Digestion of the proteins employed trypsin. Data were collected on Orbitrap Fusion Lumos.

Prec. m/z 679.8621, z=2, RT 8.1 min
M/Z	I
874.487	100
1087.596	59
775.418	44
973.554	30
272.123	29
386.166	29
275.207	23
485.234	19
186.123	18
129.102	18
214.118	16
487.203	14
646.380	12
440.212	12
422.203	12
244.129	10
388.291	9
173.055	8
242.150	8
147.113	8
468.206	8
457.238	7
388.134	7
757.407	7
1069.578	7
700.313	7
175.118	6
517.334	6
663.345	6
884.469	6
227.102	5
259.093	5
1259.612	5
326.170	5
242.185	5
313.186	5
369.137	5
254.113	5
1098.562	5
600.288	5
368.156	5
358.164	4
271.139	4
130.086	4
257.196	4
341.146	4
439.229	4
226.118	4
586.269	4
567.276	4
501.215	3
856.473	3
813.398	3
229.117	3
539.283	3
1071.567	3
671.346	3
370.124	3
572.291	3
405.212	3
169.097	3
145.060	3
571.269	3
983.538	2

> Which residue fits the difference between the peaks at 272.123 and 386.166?
The spacing comes out at 114.043. That corresponds to asparagine (N), residue mass 114.043.

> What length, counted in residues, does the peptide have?
12 residues.

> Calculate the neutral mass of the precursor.
Multiplying (m/z − 1.00728) by 2 gives a neutral mass of 1357.710 Da.

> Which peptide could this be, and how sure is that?
DGVNVVEEEIKK, probability 0.99

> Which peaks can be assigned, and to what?
147.113  y1
275.207  y2
388.291  y3
517.334  y4
646.380  y5
775.418  y6
874.487  y7
973.554  y8
1087.596  y9
173.055  b2
272.123  b3
386.166  b4
485.234  b5
129.102  y1-18
130.086  y1-17
257.196  y2-18
757.407  y6-18
856.473  y7-18
1069.578  y9-18
254.113  b3-18
368.156  b4-18
369.137  b4-17
468.206  b5-17
567.276  b6-17
145.060  a2
244.129  a3
457.238  a5
671.346  precursor-17^2+
186.123  VN-28 internal
214.118  VN internal
229.117  VE internal
242.185  IK internal
259.093  EE internal
271.139  GVN internal
313.186  VNV internal
370.124  EEE-18 internal
388.134  EEE internal
487.203  VEEE internal
501.215  EEEI internal